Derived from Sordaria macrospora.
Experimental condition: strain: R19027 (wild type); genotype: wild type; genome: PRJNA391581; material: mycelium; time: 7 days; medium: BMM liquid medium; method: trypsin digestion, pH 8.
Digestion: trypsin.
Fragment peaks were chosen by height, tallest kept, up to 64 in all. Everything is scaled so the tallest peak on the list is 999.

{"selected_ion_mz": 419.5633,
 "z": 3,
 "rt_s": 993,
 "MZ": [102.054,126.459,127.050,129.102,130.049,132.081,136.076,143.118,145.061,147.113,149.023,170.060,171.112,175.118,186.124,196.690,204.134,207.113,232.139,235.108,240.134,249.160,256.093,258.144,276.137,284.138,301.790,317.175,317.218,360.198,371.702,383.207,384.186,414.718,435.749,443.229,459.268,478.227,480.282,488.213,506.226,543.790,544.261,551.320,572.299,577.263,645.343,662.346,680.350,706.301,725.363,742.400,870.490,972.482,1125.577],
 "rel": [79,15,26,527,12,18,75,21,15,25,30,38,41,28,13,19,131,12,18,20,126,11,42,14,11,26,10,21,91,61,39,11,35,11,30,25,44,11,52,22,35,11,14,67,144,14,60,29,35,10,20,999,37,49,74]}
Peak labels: 175.118 [y1 +R]; 232.139 [y2 +G]; 360.198 [y3 +Q]; 459.268 [y4 +V]; 645.343 [y5 +W]; 742.400 [y6 +P]; 371.702 [y6 2+]; 870.490 [y7 +K]; 435.749 [y7 2+]; 543.790 [y9 2+ +SE]; 572.299 [y10 2+ +G]; 171.112 [b2 +IG]; 258.144 [b3 +S]; 725.363 [y6-NH3]; 1125.577 [y10-H2O]; 240.134 [b3-H2O]; 143.118 [a2]; 127.050 [internal GS-H2O]; 145.061 [internal GS]; 284.138 [internal PW]; 383.207 [internal PWV]; 102.054 [E immonium]
Possible identities:
#1 IGSEKPWVQGR	0.99
Theoretical neutral mass: 1255.6673 Da
Share of listed intensity explained: 56%
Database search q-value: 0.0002
From protein: glycogenin glucosyltransferase (SMACR_06637, A0A8S8ZK61)
Residues: 215-225
Neutral mass: 1255.668 Da
Cleavage: one end was not made by the enzyme